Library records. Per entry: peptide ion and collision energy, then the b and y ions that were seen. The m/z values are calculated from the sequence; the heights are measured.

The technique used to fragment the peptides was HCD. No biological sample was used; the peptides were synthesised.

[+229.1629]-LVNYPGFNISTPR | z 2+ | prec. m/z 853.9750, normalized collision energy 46
175.119	290	y1
272.172	300	y2
343.254	999	b1
373.219	50	y3
442.323	440	b2
460.251	80	y4
556.366	679	b3
573.336	50	y5
687.378	30	y6
719.429	290	b4
873.503	140	b6
891.468	20	y8
988.521	100	y9
1020.572	30	b7
1134.615	20	b8
1151.584	20	y10
1265.627	20	y11
1364.696	20	y12

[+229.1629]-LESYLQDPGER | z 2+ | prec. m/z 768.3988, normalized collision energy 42
175.119	220	y1
287.135	20	y5^2+
304.162	20	y2
343.254	110	b1
361.183	10	y3
458.236	999	y4
472.297	140	b2
559.329	130	b3
722.392	110	b4
835.476	40	b5
963.535	20	b6
1078.562	40	b7

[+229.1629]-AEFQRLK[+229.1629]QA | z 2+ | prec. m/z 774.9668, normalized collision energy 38
301.207	579	b1
430.250	789	b2
431.243	130	b5^2+
560.345	739	y7^2+
575.371	480	y3
577.318	250	b3
624.867	100	y8^2+
666.414	799	b7^2+
688.456	569	y4
705.377	270	b4
730.443	999	b8^2+
861.478	160	b5
972.615	150	y6
974.562	160	b6
1119.684	340	y7
1248.726	380	y8

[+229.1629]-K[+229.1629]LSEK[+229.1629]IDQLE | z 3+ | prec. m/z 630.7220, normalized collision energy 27
148.060	375	y1
261.145	375	y2
294.218	375	b1^2+
350.760	500	b2^2+
389.203	250	y3
394.276	250	b3^2+
458.797	375	b4^2+
637.426	375	b5^2+
693.968	375	b6^2+
751.482	999	b7^2+
815.511	624	b8^2+
872.053	125	b9^2+

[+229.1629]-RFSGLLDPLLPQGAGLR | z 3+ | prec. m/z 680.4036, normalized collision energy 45
175.119	280	y1
193.639	30	b1^2+
288.203	20	y2
310.690	20	b3^2+
339.200	160	b4^2+
345.224	30	y3
349.701	50	y7^2+
386.271	70	b1
395.742	180	b5^2+
416.262	40	y4
452.284	130	b6^2+
473.283	230	y5
509.798	999	b7^2+
558.324	150	b8^2+
601.342	180	y6
614.866	30	b9^2+
620.372	20	b3
677.393	140	b4
698.394	929	y7
790.477	250	b5
811.478	180	y8
812.475	60	b13^2+
903.561	90	b6
924.562	70	y9
1018.588	659	b7
1021.615	240	y10
1115.641	20	b8
1228.725	20	b9

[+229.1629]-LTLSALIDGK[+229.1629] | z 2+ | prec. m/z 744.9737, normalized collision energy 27
343.254	250	b1
433.297	999	y2
1056.650	749	b8
1146.693	250	y9

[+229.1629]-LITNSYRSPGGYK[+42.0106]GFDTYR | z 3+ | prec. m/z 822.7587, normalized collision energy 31
175.119	320	y1
338.182	80	y2
343.254	310	b1
439.230	999	y3
456.338	170	b2
539.316	380	b7^2+
557.386	110	b3
582.832	220	b8^2+
651.809	140	y11^2+
671.429	60	b4
758.461	140	b5
769.912	110	b12^2+
854.965	210	b13^2+
883.475	240	b14^2+
921.524	100	b6
928.452	90	y7
955.445	90	y16^2+
957.010	80	b15^2+
1005.969	270	y17^2+
1014.523	929	b16^2+
1062.511	400	y18^2+
1065.047	110	b17^2+
1091.516	80	y8
1146.578	190	b18^2+
1148.537	120	y9
1205.559	100	y10
1302.611	310	y11
1389.643	130	y12

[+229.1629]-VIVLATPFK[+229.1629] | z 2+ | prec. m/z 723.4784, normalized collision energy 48
329.239	999	b1
376.276	380	y1
442.323	709	b2
523.344	80	y2
541.391	420	b3
620.397	320	y3
654.475	180	b4
721.445	60	y4
725.512	80	b5
792.482	30	y5
826.560	10	b6
905.566	20	y6